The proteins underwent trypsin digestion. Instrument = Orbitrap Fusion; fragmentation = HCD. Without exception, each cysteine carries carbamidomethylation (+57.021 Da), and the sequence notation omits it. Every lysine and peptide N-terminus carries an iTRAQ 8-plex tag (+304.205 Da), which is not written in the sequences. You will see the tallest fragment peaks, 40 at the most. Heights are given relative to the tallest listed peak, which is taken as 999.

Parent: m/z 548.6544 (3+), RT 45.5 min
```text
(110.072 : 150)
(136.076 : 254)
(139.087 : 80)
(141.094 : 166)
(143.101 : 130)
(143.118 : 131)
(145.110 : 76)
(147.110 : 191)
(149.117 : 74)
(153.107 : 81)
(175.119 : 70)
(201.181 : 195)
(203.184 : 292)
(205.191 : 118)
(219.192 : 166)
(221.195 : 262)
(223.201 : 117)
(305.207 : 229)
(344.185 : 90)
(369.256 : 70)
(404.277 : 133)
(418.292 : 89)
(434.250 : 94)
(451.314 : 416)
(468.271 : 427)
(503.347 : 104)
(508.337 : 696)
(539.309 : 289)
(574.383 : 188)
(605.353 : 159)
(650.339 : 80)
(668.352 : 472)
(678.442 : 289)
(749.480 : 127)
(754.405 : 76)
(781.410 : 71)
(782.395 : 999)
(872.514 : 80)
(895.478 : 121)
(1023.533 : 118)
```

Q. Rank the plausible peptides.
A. YAENIAGIGK [0.99]

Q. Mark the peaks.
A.
782.395 b4
508.337 y2
668.352 b3
468.271 b1
451.314 y1
539.309 b2
678.442 y4
136.076 Imm-Y
749.480 y5
895.478 b5
1023.533 b7
650.339 b3-H2O
754.405 a4